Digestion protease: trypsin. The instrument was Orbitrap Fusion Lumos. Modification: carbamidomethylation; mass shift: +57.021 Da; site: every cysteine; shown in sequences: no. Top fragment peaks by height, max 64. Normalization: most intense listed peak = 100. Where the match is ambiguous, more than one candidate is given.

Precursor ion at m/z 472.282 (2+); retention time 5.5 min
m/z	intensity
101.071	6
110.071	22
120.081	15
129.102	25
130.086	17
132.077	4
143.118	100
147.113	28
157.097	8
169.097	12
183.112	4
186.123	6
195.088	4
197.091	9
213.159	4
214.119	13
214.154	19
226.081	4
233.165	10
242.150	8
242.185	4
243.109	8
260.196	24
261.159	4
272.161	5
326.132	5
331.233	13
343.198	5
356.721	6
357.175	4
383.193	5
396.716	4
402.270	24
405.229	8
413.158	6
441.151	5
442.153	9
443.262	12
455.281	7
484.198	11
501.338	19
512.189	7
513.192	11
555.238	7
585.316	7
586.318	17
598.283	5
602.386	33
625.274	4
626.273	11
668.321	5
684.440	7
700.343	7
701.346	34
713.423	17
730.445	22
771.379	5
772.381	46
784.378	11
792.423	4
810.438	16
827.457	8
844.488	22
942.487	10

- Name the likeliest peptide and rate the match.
  VNQTVAALK
Confidence: very high

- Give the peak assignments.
  101.071 → imm(Q)
129.102 → y(1)-H2O
130.086 → y(1)-NH3
147.113 → y(1)
186.123 → a(2)
197.091 → b(2)-NH3
214.119 → b(2)
242.150 → int. VAA
242.185 → y(2)-H2O
260.196 → y(2)
272.161 → int. TVA
331.233 → y(3)
343.198 → int. TVAA
356.721 → y(7)-H2O 2+
402.270 → y(4)
501.338 → y(5)
602.386 → y(6)
713.423 → y(7)-NH3
730.445 → y(7)
827.457 → y(8)-NH3
844.488 → y(8)

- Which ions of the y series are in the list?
  y1, y2, y3, y4, y5, y6, y7 and y8.